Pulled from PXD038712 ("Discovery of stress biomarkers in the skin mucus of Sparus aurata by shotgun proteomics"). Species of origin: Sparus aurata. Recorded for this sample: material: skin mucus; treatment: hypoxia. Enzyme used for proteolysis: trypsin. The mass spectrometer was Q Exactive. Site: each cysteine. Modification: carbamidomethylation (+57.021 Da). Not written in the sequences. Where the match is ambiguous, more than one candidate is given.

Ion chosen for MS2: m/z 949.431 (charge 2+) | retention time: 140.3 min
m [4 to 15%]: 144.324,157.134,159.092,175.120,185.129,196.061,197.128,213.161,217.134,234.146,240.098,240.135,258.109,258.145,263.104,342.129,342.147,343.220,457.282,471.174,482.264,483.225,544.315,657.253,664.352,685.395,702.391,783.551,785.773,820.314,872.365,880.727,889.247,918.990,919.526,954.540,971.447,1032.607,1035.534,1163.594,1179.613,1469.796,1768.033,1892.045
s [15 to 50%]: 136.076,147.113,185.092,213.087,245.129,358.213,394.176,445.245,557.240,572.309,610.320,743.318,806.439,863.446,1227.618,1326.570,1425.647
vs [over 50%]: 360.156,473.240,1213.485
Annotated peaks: 136.076 = Y immonium, 147.113 = y(1)+, 159.092 = W immonium, 185.092 = a(2)+, 213.087 = b(2)+, 213.161 = int. LV, 217.134 = int. PF-CO, 234.146 = y(2)+, 245.129 = int. PF, 342.129 = int. PED, 342.147 = b(3)-H2O+, 358.213 = int. PFL, 360.156 = b(3)+, 394.176 = y(3)+, 445.245 = a(4)+, 457.282 = int. PFLV, 471.174 = int. PEDE, 473.240 = b(4)+, 544.315 = a(5)+, 557.240 = y(4)+, 572.309 = b(5)+, 657.253 = int. PEDEW, 685.395 = b(6)+, 743.318 = y(5)+, 820.314 = int. PEDEWY, 872.365 = y(6)+, 1213.485 = y(9)+, 1326.570 = y(10)+, 1425.647 = y(11)+
Proposed sequence: DPFLVLPEDEWYCSK [probable, 90%]
Chemical formula: C88H124N18O27S
Calculated mass: 1896.8604 Da
Explained intensity: 65%
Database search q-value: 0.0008